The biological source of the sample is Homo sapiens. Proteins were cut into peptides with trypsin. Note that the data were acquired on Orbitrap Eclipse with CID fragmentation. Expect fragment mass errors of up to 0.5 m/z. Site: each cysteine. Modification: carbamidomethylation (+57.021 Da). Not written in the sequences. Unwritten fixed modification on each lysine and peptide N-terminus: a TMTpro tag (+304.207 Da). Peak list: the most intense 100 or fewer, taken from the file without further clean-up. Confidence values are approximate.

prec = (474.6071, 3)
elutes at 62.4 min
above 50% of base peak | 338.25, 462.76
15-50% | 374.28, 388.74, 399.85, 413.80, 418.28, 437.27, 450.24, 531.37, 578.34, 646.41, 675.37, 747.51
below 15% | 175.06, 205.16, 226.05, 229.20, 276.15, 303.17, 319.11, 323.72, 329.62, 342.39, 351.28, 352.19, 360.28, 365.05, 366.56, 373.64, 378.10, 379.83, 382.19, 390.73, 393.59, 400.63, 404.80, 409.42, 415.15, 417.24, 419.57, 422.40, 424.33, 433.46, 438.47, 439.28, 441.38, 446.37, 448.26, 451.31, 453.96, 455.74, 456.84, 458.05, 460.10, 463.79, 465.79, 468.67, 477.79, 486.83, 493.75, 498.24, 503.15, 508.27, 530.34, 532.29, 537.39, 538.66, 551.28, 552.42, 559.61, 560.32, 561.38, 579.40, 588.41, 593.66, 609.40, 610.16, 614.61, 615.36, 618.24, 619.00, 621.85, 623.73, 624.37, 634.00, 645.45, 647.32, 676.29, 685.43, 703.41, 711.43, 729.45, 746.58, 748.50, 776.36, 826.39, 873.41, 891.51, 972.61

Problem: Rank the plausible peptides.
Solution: IIDTPQFQR
Est. probability: 99%

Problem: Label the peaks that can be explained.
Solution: y1 (175.06) | y2 (303.17) | y5(2+) (338.25) | b4(2+) (374.28) | y6(2+) (388.74) | b5-H2O(2+) (413.80) | b1 (418.28) | y7-H2O(2+) (437.27) | y7(2+) (446.37) | y3 (450.24) | y3 isotope (451.31) | precursor-H2O(3+) (468.67) | b6-H2O(2+) (477.79) | y8-H2O(2+) (493.75) | b2 (531.37) | b2 isotope (532.29) | b7-H2O(2+) (551.28) | y4 (578.34) | y4 isotope (579.40) | b8-H2O(2+) (615.36) | b8(2+) (624.37) | b3 (646.41) | b3 isotope (647.32) | y5 (675.37) | y5 isotope (676.29) | b4-H2O (729.45) | b4 (747.51) | b4 isotope (748.50) | y6 (776.36) | y7-H2O (873.41)